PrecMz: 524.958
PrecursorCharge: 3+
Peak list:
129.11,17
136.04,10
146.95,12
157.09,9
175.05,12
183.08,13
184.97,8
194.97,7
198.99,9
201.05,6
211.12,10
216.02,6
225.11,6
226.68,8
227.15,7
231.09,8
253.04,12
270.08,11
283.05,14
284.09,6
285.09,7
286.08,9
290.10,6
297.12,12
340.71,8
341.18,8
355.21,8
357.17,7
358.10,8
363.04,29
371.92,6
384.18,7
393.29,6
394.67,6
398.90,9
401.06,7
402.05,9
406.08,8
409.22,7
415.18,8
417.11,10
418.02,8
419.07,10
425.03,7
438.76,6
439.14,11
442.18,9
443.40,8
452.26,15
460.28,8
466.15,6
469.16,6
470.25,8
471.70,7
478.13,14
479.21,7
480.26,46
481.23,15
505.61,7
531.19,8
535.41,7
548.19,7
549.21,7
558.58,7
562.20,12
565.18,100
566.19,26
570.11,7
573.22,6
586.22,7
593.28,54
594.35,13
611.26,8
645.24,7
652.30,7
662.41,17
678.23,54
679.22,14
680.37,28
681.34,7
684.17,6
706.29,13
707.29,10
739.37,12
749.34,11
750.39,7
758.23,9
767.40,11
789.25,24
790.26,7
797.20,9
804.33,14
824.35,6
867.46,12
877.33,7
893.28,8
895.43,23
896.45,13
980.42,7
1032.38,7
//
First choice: LRPLLSSQLSDSEK, 99%
Calculated monoisotopic mass: 1571.8519 Da | Explained intensity: 51% | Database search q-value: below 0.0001 | Organism: Trichodesmium erythraeum | Neutral mass: 1571.852 Da
Fragment matches: 565.18 (y5); 678.23 (y6); 593.28 (b5); 480.26 (b4); 363.04 (y3); 680.37 (b6); 566.19 (y5 isotope); 789.25 (y7-NH3); 895.43 (b8); 662.41 (b6-H2O); 481.23 (b4 isotope); 452.26 (a4); 679.22 (y6 isotope); 478.13 (y4); 283.05 (y5^2); 594.35 (b5 isotope); 896.45 (b8 isotope); 146.95 (y1); 297.12 (b5^2); 253.04 (b2-NH3); 749.34 (b7-H2O); 767.40 (b7); 270.08 (b2); 340.71 (b6^2); 893.28 (y8); 681.34 (b6 isotope); 384.18 (b7^2); 790.26 (y7-NH3 isotope); 980.42 (y9)

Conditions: Material from Trichodesmium erythraeum IMS101 was analysed. Proteins extracted, embedded in polyacrylamide tube gel, reduced, alkylated, trypsin digested, peptides extracted; label-free LC-MS/MS on Orbitrap Fusion. Sample conditions: strain: IMS101. The sample was digested using trypsin. MS instrument: Orbitrap Fusion. Expect fragment mass errors of up to 0.5 m/z.